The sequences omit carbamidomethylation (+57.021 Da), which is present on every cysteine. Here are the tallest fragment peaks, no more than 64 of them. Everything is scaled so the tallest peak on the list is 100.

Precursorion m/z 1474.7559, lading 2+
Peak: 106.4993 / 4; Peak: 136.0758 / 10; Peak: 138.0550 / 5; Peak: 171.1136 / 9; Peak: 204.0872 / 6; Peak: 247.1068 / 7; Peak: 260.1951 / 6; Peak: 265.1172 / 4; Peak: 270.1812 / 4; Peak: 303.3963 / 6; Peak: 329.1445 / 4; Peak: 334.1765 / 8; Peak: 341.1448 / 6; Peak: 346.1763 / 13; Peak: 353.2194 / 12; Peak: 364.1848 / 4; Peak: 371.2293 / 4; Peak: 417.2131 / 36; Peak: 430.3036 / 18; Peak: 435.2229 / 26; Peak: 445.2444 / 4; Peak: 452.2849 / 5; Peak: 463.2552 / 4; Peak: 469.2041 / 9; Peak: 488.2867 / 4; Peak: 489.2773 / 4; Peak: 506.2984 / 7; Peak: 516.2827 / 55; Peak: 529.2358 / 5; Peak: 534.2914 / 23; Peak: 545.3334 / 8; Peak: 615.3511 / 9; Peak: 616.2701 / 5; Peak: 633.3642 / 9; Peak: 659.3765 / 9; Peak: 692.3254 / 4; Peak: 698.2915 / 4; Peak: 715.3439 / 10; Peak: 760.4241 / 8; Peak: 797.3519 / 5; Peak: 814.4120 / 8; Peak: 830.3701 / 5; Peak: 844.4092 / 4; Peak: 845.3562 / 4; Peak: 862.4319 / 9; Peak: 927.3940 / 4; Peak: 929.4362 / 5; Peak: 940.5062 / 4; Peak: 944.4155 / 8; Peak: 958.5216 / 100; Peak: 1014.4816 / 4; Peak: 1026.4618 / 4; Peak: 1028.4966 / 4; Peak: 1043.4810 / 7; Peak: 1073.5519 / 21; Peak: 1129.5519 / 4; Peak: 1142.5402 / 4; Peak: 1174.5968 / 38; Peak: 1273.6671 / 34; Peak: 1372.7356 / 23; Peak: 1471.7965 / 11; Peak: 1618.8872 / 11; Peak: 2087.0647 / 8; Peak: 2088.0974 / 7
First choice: AVYTVVNDPDQQFVVVTDPTTNDGILK (secure)
Modified residues: none
Chemical formula: C131H206N32O45
Calculated mass: 2947.4815 Da
Precursor mass error: +5.3 ppm
Intensity explained: 80%
Bonds covered: 18 of 26
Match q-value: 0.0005
Protein match: Cadherin-1 (Cdh1, P09803)
Position in protein: 413-439
Organism: Mus musculus
Peaks accounted for:
Peak: 106.4993 / 4 = unassigned; Peak: 136.0758 / 10 = imm(Y); Peak: 138.0550 / 5 = unassigned; Peak: 171.1136 / 9 = b2; Peak: 204.0872 / 6 = unassigned; Peak: 247.1068 / 7 = internal-YT-H2O; Peak: 260.1951 / 6 = y2; Peak: 265.1172 / 4 = internal-YT; Peak: 270.1812 / 4 = unassigned; Peak: 303.3963 / 6 = unassigned; Peak: 329.1445 / 4 = internal-VND; Peak: 334.1765 / 8 = b3; Peak: 341.1448 / 6 = internal-PDQ; Peak: 346.1763 / 13 = internal-VYT-H2O; Peak: 353.2194 / 12 = unassigned; Peak: 364.1848 / 4 = internal-VYT; Peak: 371.2293 / 4 = unassigned; Peak: 417.2131 / 36 = b4-H2O; Peak: 430.3036 / 18 = y4; Peak: 435.2229 / 26 = b4; Peak: 445.2444 / 4 = unassigned; Peak: 452.2849 / 5 = unassigned; Peak: 463.2552 / 4 = internal-VYTV; Peak: 469.2041 / 9 = internal-PDQQ; Peak: 488.2867 / 4 = unassigned; Peak: 489.2773 / 4 = unassigned; Peak: 506.2984 / 7 = a5; Peak: 516.2827 / 55 = b5-H2O; Peak: 529.2358 / 5 = unassigned; Peak: 534.2914 / 23 = b5; Peak: 545.3334 / 8 = y5; Peak: 615.3511 / 9 = b6-H2O; Peak: 616.2701 / 5 = internal-PDQQF; Peak: 633.3642 / 9 = b6; Peak: 659.3765 / 9 = y6; Peak: 692.3254 / 4 = unassigned; Peak: 698.2915 / 4 = unassigned; Peak: 715.3439 / 10 = internal-PDQQFV; Peak: 760.4241 / 8 = y7; Peak: 797.3519 / 5 = unassigned; Peak: 814.4120 / 8 = unassigned; Peak: 830.3701 / 5 = unassigned; Peak: 844.4092 / 4 = b8-H2O; Peak: 845.3562 / 4 = unassigned; Peak: 862.4319 / 9 = b8; Peak: 927.3940 / 4 = unassigned; Peak: 929.4362 / 5 = unassigned; Peak: 940.5062 / 4 = y9-H2O; Peak: 944.4155 / 8 = unassigned; Peak: 958.5216 / 100 = y9; Peak: 1014.4816 / 4 = unassigned; Peak: 1026.4618 / 4 = unassigned; Peak: 1028.4966 / 4 = unassigned; Peak: 1043.4810 / 7 = unassigned; Peak: 1073.5519 / 21 = y10; Peak: 1129.5519 / 4 = unassigned; Peak: 1142.5402 / 4 = unassigned; Peak: 1174.5968 / 38 = y11; Peak: 1273.6671 / 34 = y12; Peak: 1372.7356 / 23 = y13; Peak: 1471.7965 / 11 = y14; Peak: 1618.8872 / 11 = y15; Peak: 2087.0647 / 8 = y19; Peak: 2088.0974 / 7 = unassigned

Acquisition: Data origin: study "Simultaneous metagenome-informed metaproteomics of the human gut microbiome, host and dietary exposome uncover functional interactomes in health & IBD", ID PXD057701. The study covers Homo sapiens and Mus musculus. Enzyme: trypsin. The method of fragmentation was HCD.